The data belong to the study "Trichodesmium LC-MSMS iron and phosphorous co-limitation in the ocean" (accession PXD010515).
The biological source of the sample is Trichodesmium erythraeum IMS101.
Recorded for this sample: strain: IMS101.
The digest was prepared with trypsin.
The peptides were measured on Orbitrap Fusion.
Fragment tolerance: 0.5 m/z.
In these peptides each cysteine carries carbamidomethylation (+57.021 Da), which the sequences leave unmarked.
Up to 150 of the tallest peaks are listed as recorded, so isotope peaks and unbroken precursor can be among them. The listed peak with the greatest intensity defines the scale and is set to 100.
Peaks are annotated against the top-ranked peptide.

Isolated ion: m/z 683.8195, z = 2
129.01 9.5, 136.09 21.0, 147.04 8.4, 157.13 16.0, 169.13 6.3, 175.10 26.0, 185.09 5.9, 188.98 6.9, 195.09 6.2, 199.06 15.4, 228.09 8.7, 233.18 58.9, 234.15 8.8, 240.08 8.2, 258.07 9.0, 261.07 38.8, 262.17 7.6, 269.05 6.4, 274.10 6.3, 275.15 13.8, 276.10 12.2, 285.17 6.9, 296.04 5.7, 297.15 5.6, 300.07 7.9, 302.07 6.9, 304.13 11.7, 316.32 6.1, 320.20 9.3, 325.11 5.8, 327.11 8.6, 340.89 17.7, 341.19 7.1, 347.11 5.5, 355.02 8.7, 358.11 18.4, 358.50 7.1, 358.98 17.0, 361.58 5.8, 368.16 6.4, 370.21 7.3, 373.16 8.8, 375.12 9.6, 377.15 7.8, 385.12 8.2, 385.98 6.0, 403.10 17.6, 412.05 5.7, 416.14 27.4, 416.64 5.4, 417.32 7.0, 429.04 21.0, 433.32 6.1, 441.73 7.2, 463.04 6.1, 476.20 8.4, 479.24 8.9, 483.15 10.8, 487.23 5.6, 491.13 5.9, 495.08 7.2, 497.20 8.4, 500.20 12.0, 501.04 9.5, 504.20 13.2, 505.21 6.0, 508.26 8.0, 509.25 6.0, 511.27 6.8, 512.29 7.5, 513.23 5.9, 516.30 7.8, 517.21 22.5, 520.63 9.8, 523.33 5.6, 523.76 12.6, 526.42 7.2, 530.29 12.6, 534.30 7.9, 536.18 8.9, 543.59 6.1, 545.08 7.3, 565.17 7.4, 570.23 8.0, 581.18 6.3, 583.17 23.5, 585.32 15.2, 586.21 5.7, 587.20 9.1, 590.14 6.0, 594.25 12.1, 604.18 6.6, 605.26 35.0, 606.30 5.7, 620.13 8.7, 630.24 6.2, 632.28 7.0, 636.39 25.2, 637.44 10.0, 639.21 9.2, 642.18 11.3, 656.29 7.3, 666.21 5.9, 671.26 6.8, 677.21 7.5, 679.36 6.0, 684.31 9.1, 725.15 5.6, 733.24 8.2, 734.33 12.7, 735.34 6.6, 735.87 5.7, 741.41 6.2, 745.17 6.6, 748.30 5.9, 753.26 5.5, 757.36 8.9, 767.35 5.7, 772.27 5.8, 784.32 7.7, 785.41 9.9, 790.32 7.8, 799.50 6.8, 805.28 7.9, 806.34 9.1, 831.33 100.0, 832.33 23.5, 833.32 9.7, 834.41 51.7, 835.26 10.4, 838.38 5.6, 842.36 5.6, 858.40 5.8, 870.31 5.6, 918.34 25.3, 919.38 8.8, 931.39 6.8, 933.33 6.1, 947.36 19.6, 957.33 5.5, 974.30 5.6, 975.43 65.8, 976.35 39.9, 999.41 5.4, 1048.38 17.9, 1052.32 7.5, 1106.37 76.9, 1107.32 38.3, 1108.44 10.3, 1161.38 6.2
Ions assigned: 831.33 y7, 1106.37 y10, 975.43 y9, 233.18 a2, 976.35 y9 iso1, 261.07 b2, 1107.32 y10 iso1, 605.26 y5, 416.14 y7²⁺, 175.10 y1, 918.34 y8, 832.33 y7 iso1, 358.11 y3-NH3, 157.13 y1-H2O, 504.20 y4, 734.33 y6, 304.13 y2, 375.12 y3, 587.20 y5-H2O, 536.18 b5, 919.38 y8 iso1, 508.26 a5, 735.34 y6 iso1, 505.21 y4 iso1, 606.30 y5 iso1, 974.30 b9-H2O
Proposed peptide: FLMGSPETEAER
Probability correct: 99%
Alternatives: none found
Formula: C58H91N15O21S
Theoretical neutral mass: 1365.6235 Da
Explained intensity: 38%
Bonds covered: 10 of 11
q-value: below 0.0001
Precursor neutral mass: 1365.624 Da
Residues whose order the peaks leave open: F1-L2